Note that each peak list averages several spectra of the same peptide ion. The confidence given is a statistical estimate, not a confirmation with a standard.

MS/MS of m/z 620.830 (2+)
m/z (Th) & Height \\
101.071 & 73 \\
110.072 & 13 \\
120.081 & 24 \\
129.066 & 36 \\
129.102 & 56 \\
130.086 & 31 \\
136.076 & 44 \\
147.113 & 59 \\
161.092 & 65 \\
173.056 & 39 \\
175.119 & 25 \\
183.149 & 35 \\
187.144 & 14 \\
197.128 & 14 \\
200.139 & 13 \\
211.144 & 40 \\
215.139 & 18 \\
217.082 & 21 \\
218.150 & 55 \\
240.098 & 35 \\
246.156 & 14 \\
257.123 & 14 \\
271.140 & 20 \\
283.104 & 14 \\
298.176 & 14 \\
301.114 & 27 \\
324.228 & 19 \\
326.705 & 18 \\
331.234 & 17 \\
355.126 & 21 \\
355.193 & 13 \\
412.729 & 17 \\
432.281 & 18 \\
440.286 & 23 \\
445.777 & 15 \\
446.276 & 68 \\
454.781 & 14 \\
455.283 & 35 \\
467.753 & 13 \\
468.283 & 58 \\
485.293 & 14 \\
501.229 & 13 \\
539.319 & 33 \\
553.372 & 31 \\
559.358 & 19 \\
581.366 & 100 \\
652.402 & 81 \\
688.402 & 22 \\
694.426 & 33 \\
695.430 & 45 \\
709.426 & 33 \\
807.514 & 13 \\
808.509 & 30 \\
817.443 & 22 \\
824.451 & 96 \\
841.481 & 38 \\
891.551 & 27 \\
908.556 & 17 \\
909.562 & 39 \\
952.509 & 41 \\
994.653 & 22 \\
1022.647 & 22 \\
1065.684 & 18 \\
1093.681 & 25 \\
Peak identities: 581.366 [b6], 824.451 [b9], 652.402 [b7], 101.071 [immonium Q], 161.092 [y2], 468.283 [b5], 952.509 [b10], 211.144 [b2], 183.149 [a2], 709.426 [b8], 539.319 [int PISGIA], 553.372 [a6], 301.114 [int GDQ], 440.286 [a5], 271.140 [y3-H2O], 324.228 [b3], 298.176 [int PIS], 355.193 [int PISG]
Rank 1: IPISGIAGDQQAA
Confidence: confident, 99%
Mods: none | Bonds covered: 9 of 12 | Residues whose order the peaks leave open: I1-P2, S4-G5

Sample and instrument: Sample origin: Escherichia coli. The spectra were recorded with HCD fragmentation.